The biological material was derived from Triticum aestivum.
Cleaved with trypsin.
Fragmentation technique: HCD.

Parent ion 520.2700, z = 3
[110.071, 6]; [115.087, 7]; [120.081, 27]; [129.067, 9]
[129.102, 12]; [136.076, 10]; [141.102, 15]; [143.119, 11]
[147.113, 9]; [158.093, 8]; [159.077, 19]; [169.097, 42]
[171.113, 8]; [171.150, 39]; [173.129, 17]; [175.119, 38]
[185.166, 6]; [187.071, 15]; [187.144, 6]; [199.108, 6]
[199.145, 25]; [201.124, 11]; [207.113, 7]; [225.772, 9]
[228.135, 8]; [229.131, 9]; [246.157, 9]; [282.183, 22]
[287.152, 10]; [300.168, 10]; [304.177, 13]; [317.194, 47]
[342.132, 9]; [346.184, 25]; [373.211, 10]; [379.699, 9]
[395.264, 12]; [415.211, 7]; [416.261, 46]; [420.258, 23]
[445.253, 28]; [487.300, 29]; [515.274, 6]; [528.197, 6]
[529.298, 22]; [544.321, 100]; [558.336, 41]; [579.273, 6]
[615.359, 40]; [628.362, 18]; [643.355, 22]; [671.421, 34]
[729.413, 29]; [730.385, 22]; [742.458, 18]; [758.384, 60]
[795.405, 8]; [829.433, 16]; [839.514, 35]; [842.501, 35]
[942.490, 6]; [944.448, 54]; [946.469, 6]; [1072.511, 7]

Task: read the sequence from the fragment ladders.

The 3+ precursor ion, m/z 520.2700, has neutral mass 1557.788 Da.

y series, C-terminal residue first, counted from water plus a proton (19.018):
y1 175.119: +156.101 = R
y2 246.157: +71.038 = A
y3 317.194: +71.037 = A
y4 416.261: +99.067 = V
y5 487.300: +71.039 = A
y6 544.321: +57.021 = G
y7 615.359: +71.038 = A
y8 730.385: +115.026 = D
Taking the last y ion from MH+ leaves 828.41 = a gap that this step does not resolve

Take a proton (1.007) as the start and read the b series from the N-terminus:
b2 304.177: +303.170 = a gap, perhaps F + R
b(n) 643.355: +339.178 = a gap that this step does not resolve
b(n) 758.384: +115.029 = D
b(n) 944.448: +186.064 = a gap, perhaps W, or A + D, or E + G
b(n) 1072.511: +128.063 = a gap, perhaps Q, or A + G

From b 758.384, y 730.385 and the neutral mass: 71.03 = A

Result: [gap 303.170][gap 339.178]DADAGAVAAR, incomplete where a mass is shown.

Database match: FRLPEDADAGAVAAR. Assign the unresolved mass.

303.170 Da is FR, whose residues add up to 303.170.
339.178 Da is LPE, whose residues add up to 339.179.
Peptide mass: 1557.790 Da (calculated).

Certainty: 0.99
Assignments: 175.119 y1; 246.157 y2; 317.194 y3; 416.261 y4; 487.300 y5; 544.321 y6; 615.359 y7; 730.385 y8; 304.177 b2; 643.355 b5; 758.384 b6; 379.699 b6²⁺; 415.211 b7²⁺; 944.448 b8; 1072.511 b10; 158.093 y1-NH3; 229.131 y2-NH3; 300.168 y3-NH3; 287.152 b2-NH3; 129.067 internal AG; 143.119 internal AV-CO; 159.077 internal DA-CO; 171.113 internal AV; 187.071 internal DA; 228.135 internal GAV; 342.132 internal PED; 528.197 internal PEDAD; 120.081 imm F